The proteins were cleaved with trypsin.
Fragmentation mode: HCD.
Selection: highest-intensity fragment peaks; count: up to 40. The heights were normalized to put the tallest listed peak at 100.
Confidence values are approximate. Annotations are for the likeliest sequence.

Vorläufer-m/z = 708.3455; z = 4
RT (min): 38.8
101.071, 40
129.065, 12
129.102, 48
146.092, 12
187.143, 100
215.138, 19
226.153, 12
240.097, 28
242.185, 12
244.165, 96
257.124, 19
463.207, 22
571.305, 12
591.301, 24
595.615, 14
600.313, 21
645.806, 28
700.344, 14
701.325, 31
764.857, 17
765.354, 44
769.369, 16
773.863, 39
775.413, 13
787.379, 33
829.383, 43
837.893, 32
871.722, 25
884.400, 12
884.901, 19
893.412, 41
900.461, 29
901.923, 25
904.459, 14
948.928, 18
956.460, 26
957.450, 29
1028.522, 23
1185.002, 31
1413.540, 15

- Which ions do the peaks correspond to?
  y3 +QC[+57.0215]R 463.207 | y4 +K 591.301 | y6 +AL 775.413 | y7 +E 904.459 | y10(2+) +EQE 645.806 | y12(2+) +QQ 773.863 | y13(2+) +Q 837.893 | y14(2+) +Q 901.923 | b2 +LK 242.185 | b5 +EAE 571.305 | b6 +E 700.344 | b7 +S 787.379 | b8 +L 900.461 | b9 +Q 1028.522 | y11-NH3(2+) 701.325 | y12-H2O(2+) 764.857 | y12-NH3(2+) 765.354 | y13-NH3(2+) 829.383 | y14-NH3(2+) 893.412 | b7-H2O 769.369 | internal QQ 257.124 | imm. Q 101.071

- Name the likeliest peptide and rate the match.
  LKEAEESLQQQQQEQEEALKQC[+57.0215]R
Confidence: 99%

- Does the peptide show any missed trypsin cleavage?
  Yes, 2; the enzyme did not cut after K2 and K20.

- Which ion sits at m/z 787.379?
  The ion b7 gives the peak at m/z 787.379; it corresponds to the first 7 residues (LKEAEES), charge 1+.

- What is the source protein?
  GRIP1-associated protein 1 (GRIPAP1, Q4V328), residues 529 to 551.

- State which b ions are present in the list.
  b2, b5, b6, b7, b8 and b9.